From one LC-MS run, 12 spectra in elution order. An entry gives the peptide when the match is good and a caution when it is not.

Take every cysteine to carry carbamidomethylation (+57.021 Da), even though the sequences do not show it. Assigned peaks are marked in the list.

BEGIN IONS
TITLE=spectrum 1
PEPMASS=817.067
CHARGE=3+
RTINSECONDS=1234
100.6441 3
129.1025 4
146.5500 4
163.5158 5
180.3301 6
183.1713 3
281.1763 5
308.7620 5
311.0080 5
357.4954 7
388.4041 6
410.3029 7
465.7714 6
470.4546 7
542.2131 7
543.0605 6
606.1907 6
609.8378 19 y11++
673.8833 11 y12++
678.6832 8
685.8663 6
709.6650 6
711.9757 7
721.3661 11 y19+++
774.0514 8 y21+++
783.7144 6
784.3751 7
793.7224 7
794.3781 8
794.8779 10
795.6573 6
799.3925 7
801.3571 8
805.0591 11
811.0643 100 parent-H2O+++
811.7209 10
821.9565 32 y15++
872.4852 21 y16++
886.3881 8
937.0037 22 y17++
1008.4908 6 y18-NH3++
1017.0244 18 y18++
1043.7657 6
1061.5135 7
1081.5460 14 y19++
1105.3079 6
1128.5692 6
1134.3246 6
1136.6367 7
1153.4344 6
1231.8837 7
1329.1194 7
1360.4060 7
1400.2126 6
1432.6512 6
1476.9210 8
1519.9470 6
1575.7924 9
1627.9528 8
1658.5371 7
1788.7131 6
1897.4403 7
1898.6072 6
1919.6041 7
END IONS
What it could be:
#1 EGTECETPAQKPGRHELGSPLR [0.90]
Modifications: only the fixed ones

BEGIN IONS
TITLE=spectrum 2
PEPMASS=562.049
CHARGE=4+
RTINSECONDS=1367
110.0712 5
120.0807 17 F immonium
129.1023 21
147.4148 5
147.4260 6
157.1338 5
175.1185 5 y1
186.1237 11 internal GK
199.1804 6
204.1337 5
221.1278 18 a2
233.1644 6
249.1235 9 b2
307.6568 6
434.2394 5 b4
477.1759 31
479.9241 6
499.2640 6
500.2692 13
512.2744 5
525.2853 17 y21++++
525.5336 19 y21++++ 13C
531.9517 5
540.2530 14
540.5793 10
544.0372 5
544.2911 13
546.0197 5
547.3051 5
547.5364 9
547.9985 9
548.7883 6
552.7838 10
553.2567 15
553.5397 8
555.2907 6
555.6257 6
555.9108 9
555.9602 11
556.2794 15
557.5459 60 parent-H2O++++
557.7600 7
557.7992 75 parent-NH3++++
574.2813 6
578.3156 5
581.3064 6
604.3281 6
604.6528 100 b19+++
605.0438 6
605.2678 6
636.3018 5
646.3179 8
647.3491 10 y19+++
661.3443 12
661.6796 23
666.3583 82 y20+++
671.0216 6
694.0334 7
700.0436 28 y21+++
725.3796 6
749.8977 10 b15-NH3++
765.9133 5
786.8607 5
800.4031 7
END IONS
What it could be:
#1 FTGKPGRAYGLGRPGPAAGCVR [0.90]
Modifications: only the fixed ones

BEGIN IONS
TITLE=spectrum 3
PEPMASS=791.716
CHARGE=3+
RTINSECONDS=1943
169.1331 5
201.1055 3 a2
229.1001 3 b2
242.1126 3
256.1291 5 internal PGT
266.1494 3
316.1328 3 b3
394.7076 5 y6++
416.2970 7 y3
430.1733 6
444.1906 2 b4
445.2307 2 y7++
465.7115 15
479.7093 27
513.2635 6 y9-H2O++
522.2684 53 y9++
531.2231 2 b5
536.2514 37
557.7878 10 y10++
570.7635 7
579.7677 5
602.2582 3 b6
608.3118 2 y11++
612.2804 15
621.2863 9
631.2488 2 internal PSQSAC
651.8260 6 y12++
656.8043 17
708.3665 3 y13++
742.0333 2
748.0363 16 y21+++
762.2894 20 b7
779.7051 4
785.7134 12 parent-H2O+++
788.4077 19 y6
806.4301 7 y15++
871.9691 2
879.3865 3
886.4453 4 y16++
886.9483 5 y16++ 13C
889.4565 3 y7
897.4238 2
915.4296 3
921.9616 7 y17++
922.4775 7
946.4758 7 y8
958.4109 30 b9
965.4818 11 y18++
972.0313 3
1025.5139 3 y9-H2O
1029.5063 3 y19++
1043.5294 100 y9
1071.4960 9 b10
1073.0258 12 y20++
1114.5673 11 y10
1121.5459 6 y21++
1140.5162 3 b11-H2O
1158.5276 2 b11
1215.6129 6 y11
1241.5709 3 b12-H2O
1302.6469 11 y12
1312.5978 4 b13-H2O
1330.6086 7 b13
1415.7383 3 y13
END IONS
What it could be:
#1 MPSQSACPVLSTAPGTPCDLRK [0.99]
Modifications: only the fixed ones

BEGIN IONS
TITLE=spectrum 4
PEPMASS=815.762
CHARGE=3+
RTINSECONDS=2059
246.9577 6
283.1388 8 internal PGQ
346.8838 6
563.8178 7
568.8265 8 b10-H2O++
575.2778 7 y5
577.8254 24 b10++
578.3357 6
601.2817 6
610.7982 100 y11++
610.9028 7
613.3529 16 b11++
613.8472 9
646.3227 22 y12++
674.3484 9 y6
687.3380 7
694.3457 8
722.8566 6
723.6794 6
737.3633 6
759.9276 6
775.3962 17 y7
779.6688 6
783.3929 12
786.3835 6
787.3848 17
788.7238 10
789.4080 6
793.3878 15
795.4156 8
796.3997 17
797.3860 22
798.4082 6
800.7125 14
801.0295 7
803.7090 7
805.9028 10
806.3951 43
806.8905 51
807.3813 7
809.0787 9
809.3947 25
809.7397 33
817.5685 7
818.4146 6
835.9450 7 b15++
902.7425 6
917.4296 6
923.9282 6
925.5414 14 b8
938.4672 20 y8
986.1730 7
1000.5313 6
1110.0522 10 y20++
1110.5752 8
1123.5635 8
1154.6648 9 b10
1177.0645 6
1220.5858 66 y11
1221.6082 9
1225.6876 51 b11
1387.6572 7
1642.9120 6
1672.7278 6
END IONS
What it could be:
#1 LLVQRSEVTQAPGQYTVDVEGR [0.90]
Modifications: none

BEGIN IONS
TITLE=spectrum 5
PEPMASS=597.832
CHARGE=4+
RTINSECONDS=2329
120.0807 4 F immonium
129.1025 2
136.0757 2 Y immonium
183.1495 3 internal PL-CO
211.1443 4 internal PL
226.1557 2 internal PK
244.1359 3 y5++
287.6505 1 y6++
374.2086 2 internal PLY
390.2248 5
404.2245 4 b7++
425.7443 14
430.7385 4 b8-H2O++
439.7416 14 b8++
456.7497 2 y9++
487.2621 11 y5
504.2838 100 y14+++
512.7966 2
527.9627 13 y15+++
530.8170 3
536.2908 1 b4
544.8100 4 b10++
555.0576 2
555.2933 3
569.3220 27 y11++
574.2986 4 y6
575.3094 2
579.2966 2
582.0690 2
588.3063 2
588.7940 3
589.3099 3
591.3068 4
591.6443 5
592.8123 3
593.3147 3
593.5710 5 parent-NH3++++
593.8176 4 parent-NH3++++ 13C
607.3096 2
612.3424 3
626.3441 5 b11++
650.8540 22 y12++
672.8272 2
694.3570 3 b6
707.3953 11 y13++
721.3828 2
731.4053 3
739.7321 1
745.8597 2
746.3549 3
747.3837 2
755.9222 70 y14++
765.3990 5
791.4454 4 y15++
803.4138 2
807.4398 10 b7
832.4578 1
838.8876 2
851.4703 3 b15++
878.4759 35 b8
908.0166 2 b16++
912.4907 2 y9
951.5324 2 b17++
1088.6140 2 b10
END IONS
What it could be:
#1 FPKYTGLAPLYPKPQISPASGR [0.99]
Modifications: none

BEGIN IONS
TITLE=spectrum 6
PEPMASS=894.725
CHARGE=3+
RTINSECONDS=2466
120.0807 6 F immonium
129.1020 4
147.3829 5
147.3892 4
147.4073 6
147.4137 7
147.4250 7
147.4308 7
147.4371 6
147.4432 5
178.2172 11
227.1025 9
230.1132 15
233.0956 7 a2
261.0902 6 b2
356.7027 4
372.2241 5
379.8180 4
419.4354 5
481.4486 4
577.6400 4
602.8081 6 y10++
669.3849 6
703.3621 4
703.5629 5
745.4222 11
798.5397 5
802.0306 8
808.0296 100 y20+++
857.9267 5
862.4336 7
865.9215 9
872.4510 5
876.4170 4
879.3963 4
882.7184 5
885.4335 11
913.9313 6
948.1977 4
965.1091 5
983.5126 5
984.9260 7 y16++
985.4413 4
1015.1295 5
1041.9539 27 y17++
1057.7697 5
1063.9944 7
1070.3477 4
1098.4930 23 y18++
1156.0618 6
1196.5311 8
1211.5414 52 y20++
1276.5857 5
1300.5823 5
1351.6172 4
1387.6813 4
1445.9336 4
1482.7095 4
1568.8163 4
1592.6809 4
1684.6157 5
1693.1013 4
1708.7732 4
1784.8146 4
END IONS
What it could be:
#1 MEPEINCSELCDSFPGQELDRR [0.60]

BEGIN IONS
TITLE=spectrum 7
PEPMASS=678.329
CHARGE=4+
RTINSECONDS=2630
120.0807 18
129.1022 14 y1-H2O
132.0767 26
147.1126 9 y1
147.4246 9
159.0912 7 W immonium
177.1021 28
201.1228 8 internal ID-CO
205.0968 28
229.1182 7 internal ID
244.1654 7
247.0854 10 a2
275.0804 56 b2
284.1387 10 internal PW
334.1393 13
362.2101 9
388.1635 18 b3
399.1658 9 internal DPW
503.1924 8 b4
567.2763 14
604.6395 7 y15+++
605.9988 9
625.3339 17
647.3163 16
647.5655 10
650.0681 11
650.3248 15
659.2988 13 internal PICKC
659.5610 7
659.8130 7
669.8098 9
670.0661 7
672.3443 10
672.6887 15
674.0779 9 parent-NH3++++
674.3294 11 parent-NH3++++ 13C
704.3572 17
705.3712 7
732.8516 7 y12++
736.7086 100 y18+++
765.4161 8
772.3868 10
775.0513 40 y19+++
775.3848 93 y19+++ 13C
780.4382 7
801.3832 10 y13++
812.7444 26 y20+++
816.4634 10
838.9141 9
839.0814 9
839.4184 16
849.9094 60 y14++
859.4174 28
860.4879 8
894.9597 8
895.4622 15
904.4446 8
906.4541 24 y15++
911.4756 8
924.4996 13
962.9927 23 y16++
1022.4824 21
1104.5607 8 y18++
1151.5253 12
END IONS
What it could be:
#1 NCIDPWILPHGTCPICKCDILK [0.90]
Modifications: only the fixed ones

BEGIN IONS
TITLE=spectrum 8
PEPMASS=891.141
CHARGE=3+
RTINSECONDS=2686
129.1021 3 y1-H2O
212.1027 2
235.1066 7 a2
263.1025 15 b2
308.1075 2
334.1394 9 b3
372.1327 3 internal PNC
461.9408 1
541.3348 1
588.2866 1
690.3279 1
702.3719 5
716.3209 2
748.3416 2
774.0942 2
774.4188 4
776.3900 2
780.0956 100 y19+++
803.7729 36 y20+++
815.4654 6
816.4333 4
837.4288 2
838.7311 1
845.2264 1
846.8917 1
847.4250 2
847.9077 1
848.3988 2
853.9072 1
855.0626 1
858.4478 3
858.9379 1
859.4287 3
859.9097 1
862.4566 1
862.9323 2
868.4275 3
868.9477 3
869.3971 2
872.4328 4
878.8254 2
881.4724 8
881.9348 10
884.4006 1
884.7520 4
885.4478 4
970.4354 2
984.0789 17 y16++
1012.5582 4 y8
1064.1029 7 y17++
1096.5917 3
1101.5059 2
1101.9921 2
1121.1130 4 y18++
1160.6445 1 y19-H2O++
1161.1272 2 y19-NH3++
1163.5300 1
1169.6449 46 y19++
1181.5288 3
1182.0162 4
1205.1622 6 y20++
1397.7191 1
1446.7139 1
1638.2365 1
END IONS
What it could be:
#1 DFAPNCPLYVQILKPENKFHIK [0.90]
Modifications: only the fixed ones

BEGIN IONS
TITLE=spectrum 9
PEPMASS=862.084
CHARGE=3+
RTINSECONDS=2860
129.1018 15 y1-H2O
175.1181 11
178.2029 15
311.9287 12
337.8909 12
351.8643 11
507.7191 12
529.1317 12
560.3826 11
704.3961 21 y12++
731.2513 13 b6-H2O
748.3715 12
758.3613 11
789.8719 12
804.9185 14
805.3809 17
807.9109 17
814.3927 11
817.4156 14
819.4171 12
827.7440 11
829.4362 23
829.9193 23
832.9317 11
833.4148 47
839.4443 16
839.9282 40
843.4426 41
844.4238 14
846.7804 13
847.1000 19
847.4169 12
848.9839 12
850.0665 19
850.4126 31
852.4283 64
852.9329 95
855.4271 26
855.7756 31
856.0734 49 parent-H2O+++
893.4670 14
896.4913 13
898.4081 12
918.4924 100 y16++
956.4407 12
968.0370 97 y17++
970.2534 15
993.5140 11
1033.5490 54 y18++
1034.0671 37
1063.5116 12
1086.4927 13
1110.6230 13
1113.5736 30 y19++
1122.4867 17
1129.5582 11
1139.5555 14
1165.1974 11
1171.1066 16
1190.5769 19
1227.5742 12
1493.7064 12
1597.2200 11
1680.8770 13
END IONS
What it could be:
#1 EDNCMVNSNLSFREDLVLSTIK [0.60]

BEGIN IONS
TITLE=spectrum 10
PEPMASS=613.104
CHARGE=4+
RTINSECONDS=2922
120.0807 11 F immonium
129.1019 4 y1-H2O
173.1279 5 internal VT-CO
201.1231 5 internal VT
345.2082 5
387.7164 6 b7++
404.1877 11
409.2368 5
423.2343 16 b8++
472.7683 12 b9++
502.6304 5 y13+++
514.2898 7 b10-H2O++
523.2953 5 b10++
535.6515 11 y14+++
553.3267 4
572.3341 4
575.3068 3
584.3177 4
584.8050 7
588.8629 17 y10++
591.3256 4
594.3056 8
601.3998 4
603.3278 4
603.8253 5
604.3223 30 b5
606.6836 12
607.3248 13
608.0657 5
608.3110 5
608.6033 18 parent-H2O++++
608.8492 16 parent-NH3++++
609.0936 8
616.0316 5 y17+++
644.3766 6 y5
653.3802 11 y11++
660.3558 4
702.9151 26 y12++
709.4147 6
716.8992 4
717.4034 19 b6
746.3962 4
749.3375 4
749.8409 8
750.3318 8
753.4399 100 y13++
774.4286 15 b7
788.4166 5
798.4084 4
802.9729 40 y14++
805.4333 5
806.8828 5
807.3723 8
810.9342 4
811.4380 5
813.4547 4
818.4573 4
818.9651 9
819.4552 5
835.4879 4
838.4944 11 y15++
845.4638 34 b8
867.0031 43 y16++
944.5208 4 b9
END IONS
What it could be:
#1 NRVSFLGAVTVEPPKPIPLTWK [0.90]
Modifications: none

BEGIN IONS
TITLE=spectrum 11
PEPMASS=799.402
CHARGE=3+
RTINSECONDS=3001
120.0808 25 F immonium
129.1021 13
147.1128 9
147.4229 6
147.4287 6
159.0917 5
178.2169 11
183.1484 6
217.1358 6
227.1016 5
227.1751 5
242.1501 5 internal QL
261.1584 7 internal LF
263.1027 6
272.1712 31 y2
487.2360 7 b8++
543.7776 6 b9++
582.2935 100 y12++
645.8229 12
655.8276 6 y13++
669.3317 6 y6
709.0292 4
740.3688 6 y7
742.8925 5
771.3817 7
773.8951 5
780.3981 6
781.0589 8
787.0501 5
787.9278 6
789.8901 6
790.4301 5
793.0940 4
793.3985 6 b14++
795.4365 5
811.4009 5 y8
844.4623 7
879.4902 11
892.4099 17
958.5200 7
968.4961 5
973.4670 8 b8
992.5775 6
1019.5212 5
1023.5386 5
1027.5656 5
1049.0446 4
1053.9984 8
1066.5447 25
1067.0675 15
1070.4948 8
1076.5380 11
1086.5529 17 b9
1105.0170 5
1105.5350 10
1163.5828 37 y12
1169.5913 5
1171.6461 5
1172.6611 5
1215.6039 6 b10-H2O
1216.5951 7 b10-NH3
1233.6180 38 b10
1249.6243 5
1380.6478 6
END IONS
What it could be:
#1 VDMKELEQLFPPASAAGQPDPR [0.90]
Modifications: none

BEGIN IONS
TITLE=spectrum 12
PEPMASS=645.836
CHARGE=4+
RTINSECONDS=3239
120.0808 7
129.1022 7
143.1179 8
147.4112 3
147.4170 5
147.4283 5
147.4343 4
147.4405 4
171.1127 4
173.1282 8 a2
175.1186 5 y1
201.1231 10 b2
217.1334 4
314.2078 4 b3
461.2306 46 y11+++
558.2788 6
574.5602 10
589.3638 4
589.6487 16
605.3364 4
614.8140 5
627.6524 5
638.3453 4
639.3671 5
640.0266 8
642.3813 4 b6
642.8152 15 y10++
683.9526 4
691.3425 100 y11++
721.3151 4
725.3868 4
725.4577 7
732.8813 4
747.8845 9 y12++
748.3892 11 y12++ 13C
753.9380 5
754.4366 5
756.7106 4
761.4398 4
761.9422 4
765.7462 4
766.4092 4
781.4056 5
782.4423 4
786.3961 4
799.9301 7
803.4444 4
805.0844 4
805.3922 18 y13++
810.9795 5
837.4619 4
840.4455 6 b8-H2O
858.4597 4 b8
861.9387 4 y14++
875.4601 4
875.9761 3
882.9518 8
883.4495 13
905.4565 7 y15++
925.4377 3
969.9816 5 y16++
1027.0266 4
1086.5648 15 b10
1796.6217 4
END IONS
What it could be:
#1 SLLSQLESLDLPGYCPLREPHR [0.90]
Modifications: only the fixed ones

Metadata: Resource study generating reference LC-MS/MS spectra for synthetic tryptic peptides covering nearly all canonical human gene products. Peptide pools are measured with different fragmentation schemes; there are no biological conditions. The sample: run type: standard. The fragments were produced by HCD. Source: synthetic peptides.